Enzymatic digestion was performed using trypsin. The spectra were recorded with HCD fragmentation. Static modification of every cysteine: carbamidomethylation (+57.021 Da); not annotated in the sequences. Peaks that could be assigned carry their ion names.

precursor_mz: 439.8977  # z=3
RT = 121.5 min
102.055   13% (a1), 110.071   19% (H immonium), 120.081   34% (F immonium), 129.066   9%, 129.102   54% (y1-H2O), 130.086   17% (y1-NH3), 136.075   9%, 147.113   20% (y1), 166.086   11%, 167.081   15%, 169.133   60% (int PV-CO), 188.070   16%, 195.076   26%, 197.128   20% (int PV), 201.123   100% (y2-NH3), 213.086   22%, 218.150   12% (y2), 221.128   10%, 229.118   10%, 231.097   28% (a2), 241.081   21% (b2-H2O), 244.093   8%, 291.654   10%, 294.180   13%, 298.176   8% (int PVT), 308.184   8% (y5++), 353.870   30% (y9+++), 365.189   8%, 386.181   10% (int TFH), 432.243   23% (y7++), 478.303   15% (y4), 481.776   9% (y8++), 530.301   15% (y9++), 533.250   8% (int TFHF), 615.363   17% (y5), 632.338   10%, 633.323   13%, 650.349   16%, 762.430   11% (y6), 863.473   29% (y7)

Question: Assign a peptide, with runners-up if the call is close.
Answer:
* EEPVTFHFLAK | near certain, 99%